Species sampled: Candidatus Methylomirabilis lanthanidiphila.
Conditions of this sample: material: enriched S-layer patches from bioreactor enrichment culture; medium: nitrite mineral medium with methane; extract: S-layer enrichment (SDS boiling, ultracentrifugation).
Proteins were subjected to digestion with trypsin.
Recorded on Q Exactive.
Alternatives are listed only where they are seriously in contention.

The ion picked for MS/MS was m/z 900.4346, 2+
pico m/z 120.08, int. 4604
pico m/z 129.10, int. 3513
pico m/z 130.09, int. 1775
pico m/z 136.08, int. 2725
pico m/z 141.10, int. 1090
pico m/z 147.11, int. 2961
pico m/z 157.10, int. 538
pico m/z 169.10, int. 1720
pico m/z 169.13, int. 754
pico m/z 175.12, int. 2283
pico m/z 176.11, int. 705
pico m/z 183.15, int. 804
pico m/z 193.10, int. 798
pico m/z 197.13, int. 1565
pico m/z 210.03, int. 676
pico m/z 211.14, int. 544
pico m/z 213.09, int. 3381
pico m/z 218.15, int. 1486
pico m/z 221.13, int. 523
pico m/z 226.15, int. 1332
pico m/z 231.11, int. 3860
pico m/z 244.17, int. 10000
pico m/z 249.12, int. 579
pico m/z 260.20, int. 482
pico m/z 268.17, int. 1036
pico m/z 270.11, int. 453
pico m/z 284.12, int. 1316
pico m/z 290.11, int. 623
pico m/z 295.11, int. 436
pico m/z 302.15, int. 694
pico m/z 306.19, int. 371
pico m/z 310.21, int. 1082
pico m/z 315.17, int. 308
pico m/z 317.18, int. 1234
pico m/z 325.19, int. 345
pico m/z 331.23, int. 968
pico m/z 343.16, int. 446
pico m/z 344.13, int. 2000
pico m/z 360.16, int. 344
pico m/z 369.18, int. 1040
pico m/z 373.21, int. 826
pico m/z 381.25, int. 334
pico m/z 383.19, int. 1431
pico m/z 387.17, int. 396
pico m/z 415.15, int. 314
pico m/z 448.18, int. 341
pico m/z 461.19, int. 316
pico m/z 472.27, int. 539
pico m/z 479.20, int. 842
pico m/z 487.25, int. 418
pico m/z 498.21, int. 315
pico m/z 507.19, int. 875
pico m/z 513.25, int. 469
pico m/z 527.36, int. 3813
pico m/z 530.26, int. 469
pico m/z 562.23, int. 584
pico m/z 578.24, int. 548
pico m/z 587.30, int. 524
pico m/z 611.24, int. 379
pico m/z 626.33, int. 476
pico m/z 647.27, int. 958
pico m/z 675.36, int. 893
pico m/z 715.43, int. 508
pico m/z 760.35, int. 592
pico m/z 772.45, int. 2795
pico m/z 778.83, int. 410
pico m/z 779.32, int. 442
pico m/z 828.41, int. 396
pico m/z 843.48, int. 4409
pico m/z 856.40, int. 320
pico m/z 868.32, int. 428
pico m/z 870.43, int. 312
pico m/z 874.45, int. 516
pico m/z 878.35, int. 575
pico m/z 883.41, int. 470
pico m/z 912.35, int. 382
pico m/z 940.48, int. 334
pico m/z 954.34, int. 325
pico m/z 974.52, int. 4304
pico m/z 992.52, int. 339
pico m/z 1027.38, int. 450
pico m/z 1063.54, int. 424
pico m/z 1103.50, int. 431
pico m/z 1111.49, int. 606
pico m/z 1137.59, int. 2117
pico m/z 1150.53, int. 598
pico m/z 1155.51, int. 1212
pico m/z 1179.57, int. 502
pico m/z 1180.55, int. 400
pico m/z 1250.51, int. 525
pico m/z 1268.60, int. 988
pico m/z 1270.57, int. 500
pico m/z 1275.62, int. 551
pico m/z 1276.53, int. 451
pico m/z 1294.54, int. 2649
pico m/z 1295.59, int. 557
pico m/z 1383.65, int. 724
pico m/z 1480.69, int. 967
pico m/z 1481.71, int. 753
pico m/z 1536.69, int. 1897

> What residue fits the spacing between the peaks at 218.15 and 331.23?
gap=113.08; residue=leucine or isoleucine (L/I); residue mass=113.08

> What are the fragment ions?
147.11 = y1, 218.15 = y2, 331.23 = y3, 527.36 = y5, 715.43 = y7, 772.45 = y8, 843.48 = y9, 974.52 = y10, 1137.59 = y11, 1268.60 = y12, 1383.65 = y13, 1480.69 = y14, 249.12 = b2, 129.10 = y1-H2O, 130.09 = y1-NH3, 231.11 = b2-H2O, 302.15 = b3-H2O, 221.13 = a2, 284.12 = APD internal, 310.21 = PVI internal, 344.13 = PDM internal, 381.25 = PVIA internal, 507.19 = PDMY internal, 136.08 = imm. Y

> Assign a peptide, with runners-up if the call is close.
{"FTAPDMYMAGGMPVIAK": 0.99}

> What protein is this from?
Dihydroxy-acid dehydratase (ilvD, A0A564ZKU8), residues 315 to 331.

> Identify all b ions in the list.
b2.

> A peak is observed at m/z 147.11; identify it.
The peak at m/z 147.11 comes from y1, that is, the last residue (K), charge 1+.